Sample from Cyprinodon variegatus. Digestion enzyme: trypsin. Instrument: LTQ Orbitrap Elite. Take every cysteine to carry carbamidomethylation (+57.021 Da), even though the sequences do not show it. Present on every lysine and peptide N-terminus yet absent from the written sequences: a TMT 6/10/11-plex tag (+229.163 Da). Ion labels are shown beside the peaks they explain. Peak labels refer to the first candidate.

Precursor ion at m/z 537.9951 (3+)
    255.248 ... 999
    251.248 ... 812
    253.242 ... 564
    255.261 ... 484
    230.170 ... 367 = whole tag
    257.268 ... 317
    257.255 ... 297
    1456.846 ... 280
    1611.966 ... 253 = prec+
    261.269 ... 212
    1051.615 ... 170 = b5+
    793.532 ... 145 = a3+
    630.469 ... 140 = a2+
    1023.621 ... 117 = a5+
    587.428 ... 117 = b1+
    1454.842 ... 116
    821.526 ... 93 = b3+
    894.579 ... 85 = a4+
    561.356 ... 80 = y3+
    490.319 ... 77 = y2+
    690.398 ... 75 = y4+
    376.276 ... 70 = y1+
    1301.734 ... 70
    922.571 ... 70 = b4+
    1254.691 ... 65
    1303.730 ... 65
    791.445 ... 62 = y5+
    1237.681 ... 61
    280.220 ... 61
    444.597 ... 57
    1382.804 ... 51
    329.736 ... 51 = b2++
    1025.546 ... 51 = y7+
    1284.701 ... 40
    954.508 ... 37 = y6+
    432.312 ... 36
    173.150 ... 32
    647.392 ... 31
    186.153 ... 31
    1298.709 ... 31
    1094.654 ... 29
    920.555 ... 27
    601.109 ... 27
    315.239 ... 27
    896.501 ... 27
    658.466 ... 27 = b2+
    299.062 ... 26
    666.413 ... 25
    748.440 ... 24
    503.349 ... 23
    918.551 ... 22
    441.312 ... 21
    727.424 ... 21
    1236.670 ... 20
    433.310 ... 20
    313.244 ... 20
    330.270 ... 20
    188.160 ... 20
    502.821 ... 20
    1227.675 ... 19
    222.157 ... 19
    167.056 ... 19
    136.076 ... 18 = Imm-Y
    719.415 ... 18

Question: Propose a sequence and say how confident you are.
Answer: KAYTEANK
Confidence: 99%

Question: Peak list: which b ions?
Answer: b1, b2, b3, b4 and b5.

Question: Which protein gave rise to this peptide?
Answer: Pyruvate carboxylase (A0A3Q2FYH2), residues 893 to 900 (shared; other genes: 1).